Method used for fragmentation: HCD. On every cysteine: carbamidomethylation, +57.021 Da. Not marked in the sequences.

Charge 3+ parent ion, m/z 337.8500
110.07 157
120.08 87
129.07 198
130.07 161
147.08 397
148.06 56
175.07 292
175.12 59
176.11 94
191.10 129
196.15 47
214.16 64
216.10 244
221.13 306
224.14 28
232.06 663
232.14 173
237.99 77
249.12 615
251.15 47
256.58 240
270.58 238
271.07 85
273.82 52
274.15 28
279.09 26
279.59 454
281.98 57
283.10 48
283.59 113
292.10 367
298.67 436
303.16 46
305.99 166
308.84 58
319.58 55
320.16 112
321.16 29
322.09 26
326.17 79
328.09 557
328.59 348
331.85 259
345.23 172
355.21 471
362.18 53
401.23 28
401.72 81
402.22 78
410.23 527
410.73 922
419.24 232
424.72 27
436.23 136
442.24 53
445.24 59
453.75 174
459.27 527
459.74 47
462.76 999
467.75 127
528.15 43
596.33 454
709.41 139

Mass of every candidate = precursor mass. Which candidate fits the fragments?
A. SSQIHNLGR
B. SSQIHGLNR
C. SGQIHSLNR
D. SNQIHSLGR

(A)

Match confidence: 99%
Ions assigned: 175.12 is y1, 232.14 is y2, 345.23 is y3, 459.27 is y4, 596.33 is y5, 298.67 is y5^2, 709.41 is y6, 355.21 is y6^2, 419.24 is y7^2, 462.76 is y8^2, 308.84 is y8^3, 175.07 is b2, 442.24 is y4-17, 410.73 is y7-17^2, 453.75 is y8-18^2, 147.08 is a2, 331.85 is precursor-18^3, 216.10 is internal SQ, 251.15 is internal IH, 110.07 is imm H